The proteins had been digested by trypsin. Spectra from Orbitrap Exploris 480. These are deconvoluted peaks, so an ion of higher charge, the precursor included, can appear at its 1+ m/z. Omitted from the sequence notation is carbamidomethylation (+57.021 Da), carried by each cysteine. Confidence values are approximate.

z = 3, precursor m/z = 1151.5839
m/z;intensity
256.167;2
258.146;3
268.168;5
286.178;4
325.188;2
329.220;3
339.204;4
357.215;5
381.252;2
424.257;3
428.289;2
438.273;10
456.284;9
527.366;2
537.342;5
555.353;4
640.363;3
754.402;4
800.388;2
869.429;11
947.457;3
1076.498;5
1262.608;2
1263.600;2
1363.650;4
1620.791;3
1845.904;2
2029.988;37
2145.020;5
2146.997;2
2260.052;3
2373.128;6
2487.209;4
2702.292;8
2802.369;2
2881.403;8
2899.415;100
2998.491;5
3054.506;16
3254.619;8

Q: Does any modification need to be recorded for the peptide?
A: Nope.

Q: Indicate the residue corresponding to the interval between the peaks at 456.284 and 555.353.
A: gap=99.069; residue=valine (V); residue mass=99.068

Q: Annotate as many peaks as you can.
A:
mz,ion
2029.988,y20+
3054.506,y30+
438.273,b5-H2O+
456.284,b5+
2702.292,y26+
3254.619,y32+
2881.403,y28-NH3+
2373.128,y23+
2145.020,y21+
268.168,b3-H2O+
357.215,internal VSIG
1076.498,y9+
537.342,b6-H2O+
1363.650,y12+
555.353,b6+
286.178,b3+
947.457,y8+
1620.791,y15+
2260.052,y22+
258.146,internal SIG
640.363,y6+
428.289,a5+
800.388,y7+
381.252,b4-H2O+
1845.904,y18+
1262.608,y11+

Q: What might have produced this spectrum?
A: VVSIGVPVSELLDDPSGPAGSLTSVEFCGGTHLR - almost certain

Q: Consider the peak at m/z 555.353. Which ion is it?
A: The signal at m/z 555.353 corresponds to b6+, namely the first 6 residues (VVSIGV), charge 1+.

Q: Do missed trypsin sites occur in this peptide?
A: None present.

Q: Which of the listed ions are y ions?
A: y6, y7, y8, y9, y11, y12, y15, y18, y20, y21, y22, y23, y26, y30 and y32.

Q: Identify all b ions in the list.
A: b3, b5 and b6.